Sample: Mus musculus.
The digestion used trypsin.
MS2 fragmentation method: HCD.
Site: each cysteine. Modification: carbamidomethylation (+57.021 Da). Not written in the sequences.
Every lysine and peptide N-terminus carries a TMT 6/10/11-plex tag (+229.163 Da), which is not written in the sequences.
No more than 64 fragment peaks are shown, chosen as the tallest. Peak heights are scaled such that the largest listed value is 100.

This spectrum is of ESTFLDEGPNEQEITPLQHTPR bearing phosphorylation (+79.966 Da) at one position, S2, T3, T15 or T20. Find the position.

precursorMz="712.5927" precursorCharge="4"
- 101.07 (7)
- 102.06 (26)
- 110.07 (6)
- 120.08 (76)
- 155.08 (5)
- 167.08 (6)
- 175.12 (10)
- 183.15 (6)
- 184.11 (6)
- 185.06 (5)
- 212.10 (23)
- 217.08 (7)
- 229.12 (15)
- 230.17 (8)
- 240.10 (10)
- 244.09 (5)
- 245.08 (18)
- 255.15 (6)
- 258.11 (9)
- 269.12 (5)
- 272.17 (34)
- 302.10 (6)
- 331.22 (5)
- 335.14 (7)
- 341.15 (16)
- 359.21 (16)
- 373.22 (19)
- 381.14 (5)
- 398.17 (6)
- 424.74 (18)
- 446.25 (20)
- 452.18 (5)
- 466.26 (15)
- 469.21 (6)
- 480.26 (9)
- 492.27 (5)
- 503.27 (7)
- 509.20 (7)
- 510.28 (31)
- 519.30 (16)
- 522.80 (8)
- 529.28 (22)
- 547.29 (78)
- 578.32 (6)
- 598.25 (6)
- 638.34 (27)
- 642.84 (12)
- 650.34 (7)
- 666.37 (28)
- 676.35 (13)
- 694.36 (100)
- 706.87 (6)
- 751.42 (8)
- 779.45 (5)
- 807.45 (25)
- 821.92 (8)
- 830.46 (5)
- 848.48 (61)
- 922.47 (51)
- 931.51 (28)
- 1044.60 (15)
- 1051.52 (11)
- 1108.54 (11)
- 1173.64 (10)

y4 at 510.28, y5 at 638.34 and y7 at 848.48 will fit T15 but will not fit T20. T15 fits b3 at 547.29, b4 at 694.36 and b6 at 922.47; the alternative, T3, fails to. Fits T15, not S2: b3 at 547.29, b4 at 694.36 and b6 at 922.47. Site: T15. Peptide: ESTFLDEGPNEQEIT(+79.97)PLQHTPR.

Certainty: high
Fragment annotation: 101.07 [imm. Q], 102.06 [imm. E], 110.07 [imm. H], 120.08 [imm. F], 155.08 [internal GP], 175.12 [y1], 184.11 [internal PN-CO], 212.10 [internal PN], 217.08 [internal DE-CO], 229.12 [internal LD], 230.17 [cleaved tag], 240.10 [internal EQ-H2O], 244.09 [internal NE], 245.08 [internal DE], 255.15 [y2-NH3], 258.11 [internal EQ], 269.12 [internal GPN], 272.17 [y2], 302.10 [internal DEG], 331.22 [a1], 341.15 [internal PNE], 359.21 [b1], 373.22 [y3], 398.17 [internal EGPN], 424.74 [y7^2+], 446.25 [b2], 466.26 [y8-H3PO4^2+], 469.21 [internal PNEQ], 480.26 [internal LQHT], 492.27 [y4-H2O], 510.28 [y4], 519.30 [a3], 522.80 [y9-H3PO4^2+], 529.28 [b3-H2O], 547.29 [b3], 598.25 [internal PNEQE], 638.34 [y5], 666.37 [a4], 676.35 [b4-H2O], 694.36 [b4], 751.42 [y6], 779.45 [a5], 807.45 [b5], 830.46 [y7-H2O], 848.48 [y7], 922.47 [b6], 931.51 [y8-H3PO4], 1044.60 [y9-H3PO4], 1051.52 [b7], 1108.54 [b8], 1173.64 [y10-H3PO4]